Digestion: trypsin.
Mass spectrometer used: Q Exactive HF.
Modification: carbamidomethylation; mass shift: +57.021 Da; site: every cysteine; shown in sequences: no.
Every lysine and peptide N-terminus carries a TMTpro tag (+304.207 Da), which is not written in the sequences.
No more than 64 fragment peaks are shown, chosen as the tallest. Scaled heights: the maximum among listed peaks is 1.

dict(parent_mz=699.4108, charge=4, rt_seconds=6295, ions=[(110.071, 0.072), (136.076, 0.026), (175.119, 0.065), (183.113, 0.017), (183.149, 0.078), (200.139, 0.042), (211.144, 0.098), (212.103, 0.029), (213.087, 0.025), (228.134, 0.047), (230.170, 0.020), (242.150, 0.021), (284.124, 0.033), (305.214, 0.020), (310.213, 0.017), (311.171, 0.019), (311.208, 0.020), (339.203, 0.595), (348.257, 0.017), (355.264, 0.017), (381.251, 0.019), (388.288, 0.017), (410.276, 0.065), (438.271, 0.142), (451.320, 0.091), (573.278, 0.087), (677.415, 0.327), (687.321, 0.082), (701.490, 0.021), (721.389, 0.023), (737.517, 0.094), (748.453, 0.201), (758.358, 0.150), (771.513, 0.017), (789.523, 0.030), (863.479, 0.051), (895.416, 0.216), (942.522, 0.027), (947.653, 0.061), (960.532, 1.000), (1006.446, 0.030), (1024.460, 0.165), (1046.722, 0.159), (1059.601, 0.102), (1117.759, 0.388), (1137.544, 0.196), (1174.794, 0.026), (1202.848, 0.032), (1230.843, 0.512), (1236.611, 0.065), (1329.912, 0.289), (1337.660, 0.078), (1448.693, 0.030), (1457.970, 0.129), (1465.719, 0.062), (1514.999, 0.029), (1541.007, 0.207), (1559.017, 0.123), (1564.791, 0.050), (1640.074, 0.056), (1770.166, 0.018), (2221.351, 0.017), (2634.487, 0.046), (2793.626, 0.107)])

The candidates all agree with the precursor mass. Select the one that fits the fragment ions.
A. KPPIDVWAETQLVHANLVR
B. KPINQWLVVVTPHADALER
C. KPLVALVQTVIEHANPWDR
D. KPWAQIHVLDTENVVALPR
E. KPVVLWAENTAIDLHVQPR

C, i.e. KPLVALVQTVIEHANPWDR.

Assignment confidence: 99%
Fragment ions: b(6) 1230.843, b(5) 1117.759, b(7) 1329.912, y(7) 895.416, b(9)-18 1541.007, y(9) 1137.544, y(8) 1024.460, b(4) 1046.722, y(6) 758.358, b(8) 1457.970, b(9) 1559.017, internal PL 211.144, b(1) 737.517, y(4) 573.278, y(5) 687.321, internal PL-28 183.149, y(11) 1337.660, imm. H 110.071, y(10) 1236.611, y(1) 175.119, y(12) 1465.719, b(3) 947.653, b(10)-18 1640.074, y(13) 1564.791, internal VQ 228.134, internal VQ-28 200.139, a(6) 1202.848, y(8)-18 1006.446, y(12)-17 1448.693, internal NP 212.103, cleaved tag 305.214, internal PLVA 381.251, internal PLV 310.213